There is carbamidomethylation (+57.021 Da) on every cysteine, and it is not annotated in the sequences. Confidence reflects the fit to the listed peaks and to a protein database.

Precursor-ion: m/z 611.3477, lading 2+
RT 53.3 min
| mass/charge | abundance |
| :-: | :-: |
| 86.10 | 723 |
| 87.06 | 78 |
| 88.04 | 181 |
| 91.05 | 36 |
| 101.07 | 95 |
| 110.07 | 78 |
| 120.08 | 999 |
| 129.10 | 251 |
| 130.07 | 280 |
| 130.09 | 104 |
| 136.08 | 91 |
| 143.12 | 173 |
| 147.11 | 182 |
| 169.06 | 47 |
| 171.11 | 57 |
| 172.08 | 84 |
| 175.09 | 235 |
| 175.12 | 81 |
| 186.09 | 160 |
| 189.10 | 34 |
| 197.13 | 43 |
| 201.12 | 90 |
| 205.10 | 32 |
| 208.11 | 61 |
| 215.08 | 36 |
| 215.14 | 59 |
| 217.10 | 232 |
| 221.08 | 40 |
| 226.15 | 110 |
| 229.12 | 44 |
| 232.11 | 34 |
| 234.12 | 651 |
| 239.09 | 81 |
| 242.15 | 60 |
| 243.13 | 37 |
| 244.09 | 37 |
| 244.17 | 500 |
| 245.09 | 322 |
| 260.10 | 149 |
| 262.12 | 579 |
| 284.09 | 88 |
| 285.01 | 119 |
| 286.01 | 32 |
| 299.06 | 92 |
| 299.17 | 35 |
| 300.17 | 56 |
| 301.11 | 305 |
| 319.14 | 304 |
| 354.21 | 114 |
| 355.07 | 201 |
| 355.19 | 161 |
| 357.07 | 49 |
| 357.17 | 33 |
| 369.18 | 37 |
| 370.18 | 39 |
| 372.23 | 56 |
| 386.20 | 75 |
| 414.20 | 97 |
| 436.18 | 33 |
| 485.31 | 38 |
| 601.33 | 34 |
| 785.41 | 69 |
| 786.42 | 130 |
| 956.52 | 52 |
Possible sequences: {"AGGGDLLLPPSPK": 0.50, "none of these": 0.50}
Observed mass: 1220.681 Da
Assignments: 86.10 Imm-L/I, 88.04 Imm-D, 101.07 a2, 129.10 y1-H2O, 130.09 y1-NH3, 147.11 y1, 186.09 b3, 226.15 y2-H2O, 244.17 y2

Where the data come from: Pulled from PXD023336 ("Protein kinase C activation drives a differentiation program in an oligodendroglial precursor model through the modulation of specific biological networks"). Species: Homo sapiens. enzyme=trypsin. Data were collected with HCD fragmentation on Q Exactive.